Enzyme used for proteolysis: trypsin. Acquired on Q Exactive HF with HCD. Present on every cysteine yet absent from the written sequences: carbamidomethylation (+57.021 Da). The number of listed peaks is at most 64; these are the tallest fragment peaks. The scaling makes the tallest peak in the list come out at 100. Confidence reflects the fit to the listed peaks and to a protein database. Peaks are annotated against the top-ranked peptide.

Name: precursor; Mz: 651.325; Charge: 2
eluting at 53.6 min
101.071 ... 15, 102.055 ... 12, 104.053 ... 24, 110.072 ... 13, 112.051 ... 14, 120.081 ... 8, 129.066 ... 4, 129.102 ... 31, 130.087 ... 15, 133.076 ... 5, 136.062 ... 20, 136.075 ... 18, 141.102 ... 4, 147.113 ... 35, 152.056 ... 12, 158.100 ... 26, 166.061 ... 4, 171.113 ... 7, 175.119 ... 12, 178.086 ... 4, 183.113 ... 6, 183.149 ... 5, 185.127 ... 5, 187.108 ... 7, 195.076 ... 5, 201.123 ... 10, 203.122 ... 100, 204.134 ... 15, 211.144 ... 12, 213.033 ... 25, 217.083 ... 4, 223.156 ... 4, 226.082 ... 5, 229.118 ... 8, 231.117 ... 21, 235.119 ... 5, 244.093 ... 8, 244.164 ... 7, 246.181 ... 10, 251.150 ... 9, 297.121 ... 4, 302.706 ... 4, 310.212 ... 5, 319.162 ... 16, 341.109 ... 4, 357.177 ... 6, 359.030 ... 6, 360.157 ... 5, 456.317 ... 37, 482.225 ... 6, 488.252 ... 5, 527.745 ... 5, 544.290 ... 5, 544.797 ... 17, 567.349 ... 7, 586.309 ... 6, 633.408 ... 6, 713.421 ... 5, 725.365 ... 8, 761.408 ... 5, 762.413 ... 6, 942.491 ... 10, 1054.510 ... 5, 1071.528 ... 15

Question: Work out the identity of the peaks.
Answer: 147.113 = y1; 246.181 = y2; 456.317 = y4; 713.421 = y6; 942.491 = y8; 1071.528 = y9; 231.117 = b2; 360.157 = b3; 129.102 = y1-H2O; 130.087 = y1-NH3; 567.349 = y5-NH3; 1054.510 = y9-NH3; 203.122 = a2; 310.212 = internal PLV; 101.071 = imm. Q; 102.055 = imm. E; 104.053 = imm. M

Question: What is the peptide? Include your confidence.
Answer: MVENDEQPLVK
Match confidence: 99%